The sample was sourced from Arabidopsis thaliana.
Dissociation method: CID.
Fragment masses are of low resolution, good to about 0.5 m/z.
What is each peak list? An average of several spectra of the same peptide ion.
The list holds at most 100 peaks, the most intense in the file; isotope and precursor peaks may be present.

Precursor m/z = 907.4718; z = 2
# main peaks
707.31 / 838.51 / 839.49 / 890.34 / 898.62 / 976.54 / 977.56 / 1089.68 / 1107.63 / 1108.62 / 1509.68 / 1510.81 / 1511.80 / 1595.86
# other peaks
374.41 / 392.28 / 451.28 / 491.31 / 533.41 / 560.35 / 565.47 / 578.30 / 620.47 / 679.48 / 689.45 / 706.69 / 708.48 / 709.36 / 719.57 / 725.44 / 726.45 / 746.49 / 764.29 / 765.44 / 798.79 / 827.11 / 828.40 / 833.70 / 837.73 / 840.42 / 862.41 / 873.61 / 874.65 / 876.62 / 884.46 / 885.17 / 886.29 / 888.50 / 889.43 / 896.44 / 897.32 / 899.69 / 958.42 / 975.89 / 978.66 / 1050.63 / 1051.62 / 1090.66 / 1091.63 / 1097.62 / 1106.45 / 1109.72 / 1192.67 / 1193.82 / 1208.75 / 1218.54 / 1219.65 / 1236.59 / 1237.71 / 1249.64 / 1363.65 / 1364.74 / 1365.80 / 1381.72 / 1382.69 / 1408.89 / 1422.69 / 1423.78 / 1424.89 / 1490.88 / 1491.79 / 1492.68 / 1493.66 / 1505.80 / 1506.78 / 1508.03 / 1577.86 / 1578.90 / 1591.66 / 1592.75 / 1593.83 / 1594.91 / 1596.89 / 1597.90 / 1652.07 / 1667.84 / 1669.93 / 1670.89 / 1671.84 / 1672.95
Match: [+304.2054]-SWEGPDIC[+57.0215]NK[+304.2054]
Estimated probability: 0.99
Modified residues: an iTRAQ 8-plex tag on the N-terminus, carbamidomethylation on C8 and an iTRAQ 8-plex tag on K10 | Molecular formula: C65[13C]14H124N20[15N]2O24S | Bonds covered: 8 of 9 | Residues the ladder does not order: P5-D6
Explained peaks:
  451.28 y1
  565.47 y2
  725.44 y3
  838.51 y4
  1050.63 y6
  1107.63 y7
  1236.59 y8
  1422.69 y9
  392.28 b1
  578.30 b2
  707.31 b3
  764.29 b4
  976.54 b6
  1089.68 b7
  1249.64 b8
  1363.65 b9
  560.35 b2-H2O
  689.45 b3-H2O
  746.49 b4-H2O
  958.42 b6-H2O
  679.48 a3
  898.62 precursor-H2O^2
  708.48 b3 13C
  726.45 y3 13C
  765.44 b4 13C
  839.49 y4 13C
  977.56 b6 13C
  1051.62 y6 13C
  1090.66 b7 13C
  1108.62 y7 13C
  1237.71 y8 13C
  1364.74 b9 13C
  1423.78 y9 13C